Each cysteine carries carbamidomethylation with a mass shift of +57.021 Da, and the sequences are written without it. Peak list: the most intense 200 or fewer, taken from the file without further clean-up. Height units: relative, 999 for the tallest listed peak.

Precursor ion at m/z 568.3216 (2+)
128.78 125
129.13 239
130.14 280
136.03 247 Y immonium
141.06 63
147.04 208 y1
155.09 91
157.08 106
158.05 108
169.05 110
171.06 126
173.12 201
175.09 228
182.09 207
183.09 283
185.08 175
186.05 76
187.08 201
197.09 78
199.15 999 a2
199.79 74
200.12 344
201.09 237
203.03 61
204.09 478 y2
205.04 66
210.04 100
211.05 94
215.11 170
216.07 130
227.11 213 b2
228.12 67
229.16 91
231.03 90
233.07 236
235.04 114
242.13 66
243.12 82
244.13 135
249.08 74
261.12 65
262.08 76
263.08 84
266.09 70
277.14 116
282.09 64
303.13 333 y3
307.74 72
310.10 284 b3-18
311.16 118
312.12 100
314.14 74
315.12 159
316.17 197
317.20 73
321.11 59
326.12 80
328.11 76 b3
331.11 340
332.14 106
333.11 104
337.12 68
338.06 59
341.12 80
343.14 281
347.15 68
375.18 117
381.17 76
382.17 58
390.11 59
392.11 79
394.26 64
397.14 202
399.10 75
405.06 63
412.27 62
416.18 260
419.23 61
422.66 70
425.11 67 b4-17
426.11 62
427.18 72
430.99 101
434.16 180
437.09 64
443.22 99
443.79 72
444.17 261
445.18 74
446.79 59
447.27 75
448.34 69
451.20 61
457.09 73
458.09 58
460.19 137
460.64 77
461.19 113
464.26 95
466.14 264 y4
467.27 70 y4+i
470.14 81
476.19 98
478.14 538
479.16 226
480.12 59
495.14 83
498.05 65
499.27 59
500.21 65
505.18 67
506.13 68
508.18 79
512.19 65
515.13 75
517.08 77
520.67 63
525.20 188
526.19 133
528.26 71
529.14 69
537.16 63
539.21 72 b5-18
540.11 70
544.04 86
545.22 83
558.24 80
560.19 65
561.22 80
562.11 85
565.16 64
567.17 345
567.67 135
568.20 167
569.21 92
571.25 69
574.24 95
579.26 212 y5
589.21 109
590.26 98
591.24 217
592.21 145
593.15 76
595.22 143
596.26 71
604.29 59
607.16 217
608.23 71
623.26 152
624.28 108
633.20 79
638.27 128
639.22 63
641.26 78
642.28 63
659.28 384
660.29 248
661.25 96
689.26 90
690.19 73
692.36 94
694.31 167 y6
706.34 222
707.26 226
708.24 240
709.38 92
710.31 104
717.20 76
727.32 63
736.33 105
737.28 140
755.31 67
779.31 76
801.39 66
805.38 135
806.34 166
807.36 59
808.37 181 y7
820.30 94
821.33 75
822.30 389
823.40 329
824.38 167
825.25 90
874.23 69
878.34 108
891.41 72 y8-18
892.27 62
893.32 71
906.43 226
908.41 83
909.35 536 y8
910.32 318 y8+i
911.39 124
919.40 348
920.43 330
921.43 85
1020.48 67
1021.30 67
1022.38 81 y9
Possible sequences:
  LITNDLYVGK	very high
Mods: none; Explained intensity: 18%; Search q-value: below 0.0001; Observed mass: 1134.629 Da; Order taken from the database: none

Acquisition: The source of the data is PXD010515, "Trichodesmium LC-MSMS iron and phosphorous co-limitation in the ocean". The analysed material came from Trichodesmium erythraeum IMS101. Conditions of this sample: strain: IMS101. Peptides were generated by digestion with trypsin. MS instrument: Orbitrap Fusion. The fragment scans are low resolution (about ±0.5 m/z).